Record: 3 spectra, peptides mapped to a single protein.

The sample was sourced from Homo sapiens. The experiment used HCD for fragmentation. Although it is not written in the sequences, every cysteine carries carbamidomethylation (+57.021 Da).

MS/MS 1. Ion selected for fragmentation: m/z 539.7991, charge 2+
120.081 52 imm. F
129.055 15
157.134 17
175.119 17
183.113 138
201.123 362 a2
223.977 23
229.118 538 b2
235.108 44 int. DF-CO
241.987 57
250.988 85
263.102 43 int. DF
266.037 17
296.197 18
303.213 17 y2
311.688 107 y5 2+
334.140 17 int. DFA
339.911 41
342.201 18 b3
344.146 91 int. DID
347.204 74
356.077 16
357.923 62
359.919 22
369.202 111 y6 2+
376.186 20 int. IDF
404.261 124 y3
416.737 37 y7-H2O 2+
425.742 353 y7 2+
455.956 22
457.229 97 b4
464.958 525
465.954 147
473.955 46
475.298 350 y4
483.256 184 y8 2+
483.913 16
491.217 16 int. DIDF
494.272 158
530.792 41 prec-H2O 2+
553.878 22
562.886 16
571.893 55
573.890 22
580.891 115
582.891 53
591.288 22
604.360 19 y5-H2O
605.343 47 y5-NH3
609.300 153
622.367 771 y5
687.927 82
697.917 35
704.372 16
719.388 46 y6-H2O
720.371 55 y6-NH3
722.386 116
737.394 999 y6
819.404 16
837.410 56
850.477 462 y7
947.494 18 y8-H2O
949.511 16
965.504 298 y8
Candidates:
1) LDIDFATRK, secure

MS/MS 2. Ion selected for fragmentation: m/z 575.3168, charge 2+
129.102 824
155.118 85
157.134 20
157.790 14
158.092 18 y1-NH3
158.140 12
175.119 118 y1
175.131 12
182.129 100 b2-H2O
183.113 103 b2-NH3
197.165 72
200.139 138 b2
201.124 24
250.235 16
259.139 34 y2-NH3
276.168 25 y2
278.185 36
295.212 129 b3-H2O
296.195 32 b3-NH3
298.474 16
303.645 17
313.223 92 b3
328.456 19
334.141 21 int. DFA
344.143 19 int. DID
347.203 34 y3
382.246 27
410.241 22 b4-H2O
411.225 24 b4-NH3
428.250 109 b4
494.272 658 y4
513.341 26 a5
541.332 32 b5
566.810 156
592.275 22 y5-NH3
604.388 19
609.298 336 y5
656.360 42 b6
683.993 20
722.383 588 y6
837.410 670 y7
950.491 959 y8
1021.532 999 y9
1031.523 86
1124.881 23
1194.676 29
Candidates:
1) KALDIDFATR, secure

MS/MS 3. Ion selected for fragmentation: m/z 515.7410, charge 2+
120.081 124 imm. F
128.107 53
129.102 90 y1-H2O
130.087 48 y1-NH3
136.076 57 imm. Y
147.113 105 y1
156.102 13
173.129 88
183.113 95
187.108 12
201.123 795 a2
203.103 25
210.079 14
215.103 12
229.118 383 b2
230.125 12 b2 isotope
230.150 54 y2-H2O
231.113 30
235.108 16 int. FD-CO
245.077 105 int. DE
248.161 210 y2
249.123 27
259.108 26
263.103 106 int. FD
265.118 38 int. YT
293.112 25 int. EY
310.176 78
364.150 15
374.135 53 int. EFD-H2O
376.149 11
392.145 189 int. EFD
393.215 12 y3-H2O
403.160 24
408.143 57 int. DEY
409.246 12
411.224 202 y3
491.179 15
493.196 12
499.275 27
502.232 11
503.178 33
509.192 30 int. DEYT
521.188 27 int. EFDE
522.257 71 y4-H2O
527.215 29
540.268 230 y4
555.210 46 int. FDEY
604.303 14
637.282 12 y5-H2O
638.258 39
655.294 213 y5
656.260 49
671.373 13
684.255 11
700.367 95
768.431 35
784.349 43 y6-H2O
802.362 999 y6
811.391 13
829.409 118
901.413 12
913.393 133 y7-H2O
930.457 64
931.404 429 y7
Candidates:
1) VEFDEYTK, secure

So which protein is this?
Retinol-binding protein 2 (RBP2, P50120).

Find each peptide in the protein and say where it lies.
KALDIDFATR (22-31), LDIDFATRK (24-32), VEFDEYTK (69-76).

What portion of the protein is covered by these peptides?
Coverage = 19/134 residues = 14%.